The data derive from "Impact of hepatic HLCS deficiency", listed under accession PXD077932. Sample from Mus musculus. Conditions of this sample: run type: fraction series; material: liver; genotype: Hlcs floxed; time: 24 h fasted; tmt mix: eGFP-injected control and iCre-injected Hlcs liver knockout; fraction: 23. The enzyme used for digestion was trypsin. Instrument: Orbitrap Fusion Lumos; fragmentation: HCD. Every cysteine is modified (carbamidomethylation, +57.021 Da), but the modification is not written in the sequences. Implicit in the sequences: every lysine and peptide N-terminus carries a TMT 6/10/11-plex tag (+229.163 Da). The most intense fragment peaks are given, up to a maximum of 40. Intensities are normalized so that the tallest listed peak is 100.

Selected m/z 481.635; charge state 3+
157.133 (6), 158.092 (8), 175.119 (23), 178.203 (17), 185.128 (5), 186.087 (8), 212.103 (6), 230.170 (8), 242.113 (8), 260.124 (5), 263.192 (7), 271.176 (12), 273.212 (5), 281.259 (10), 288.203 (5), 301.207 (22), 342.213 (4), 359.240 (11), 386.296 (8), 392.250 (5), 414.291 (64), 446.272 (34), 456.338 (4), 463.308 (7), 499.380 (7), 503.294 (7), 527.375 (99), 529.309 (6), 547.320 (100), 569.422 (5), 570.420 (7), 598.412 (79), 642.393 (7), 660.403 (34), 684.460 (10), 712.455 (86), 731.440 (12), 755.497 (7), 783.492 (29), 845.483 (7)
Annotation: [(175.119, "y1 +R"), (288.203, "y2 +L"), (359.240, "y3 +A"), (446.272, "y4 +S"), (547.320, "y5 +T"), (660.403, "y6 +L"), (731.440, "y7 +A"), (845.483, "y8 +N"), (301.207, "b1 +A"), (414.291, "b2 +L"), (527.375, "b3 +L"), (598.412, "b4 +A"), (712.455, "b5 +N"), (783.492, "b6 +A"), (158.092, "y1-NH3"), (271.176, "y2-NH3"), (342.213, "y3-NH3"), (529.309, "y5-H2O"), (642.393, "y6-H2O"), (273.212, "a1"), (386.296, "a2"), (499.380, "a3"), (570.420, "a4"), (684.460, "a5"), (755.497, "a6"), (157.133, "int(LA-CO)"), (185.128, "int(LA)"), (186.087, "int(AN)"), (242.113, "int(TSA-H2O)"), (260.124, "int(TSA)"), (230.170, "intact tag")]
Peptide matches: {"ALLANALTSALR": 0.99}
PTMs: only the fixed ones | Formula: C61[13C]4H116N17[15N]O18 | Calculated mass: 1441.8820 Da | Share of listed intensity explained: 92% | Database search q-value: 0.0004 | Taxon: Mus musculus | Observed mass: 1441.883 Da | Residues the ladder does not order: none